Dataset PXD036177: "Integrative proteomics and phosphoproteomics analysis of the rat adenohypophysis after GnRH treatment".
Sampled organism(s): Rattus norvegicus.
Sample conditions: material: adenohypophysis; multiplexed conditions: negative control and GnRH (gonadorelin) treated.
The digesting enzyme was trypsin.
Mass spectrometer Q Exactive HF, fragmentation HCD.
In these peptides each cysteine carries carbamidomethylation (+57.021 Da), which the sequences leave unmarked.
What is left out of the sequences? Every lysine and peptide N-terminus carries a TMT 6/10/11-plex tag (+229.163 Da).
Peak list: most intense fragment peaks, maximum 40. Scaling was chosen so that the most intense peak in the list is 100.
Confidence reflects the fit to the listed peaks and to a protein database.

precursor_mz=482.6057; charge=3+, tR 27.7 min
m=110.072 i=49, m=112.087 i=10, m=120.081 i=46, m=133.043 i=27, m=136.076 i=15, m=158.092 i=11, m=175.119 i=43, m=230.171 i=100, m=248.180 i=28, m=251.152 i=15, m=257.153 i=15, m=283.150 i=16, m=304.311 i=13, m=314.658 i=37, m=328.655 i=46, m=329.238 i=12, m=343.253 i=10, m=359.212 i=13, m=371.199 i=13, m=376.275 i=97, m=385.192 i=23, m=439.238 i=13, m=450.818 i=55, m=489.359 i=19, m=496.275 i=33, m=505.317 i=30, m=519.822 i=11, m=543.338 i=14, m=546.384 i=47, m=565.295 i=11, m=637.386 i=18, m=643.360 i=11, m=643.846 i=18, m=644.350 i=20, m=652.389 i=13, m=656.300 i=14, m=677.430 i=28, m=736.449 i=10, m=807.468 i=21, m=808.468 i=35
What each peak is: cleaved tag 230.171, y1 376.275, imm. H 110.072, y3 546.384, b3++ 328.655, b2 496.275, y4 677.430, imm. C(cam) 133.043, b4++ 385.192, y2 489.359, b3 656.300, b1 359.212
Peptide candidates:
  EHCLMGIK - very strong
Molecular formula: C57[13C]8H110N14[15N]2O16S2
Calculated mass: 1444.7936 Da
Share of listed intensity explained: 47%
Bond coverage: 7 of 7
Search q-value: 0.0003
Precursor neutral mass: 1444.795 Da
Order taken from the database: none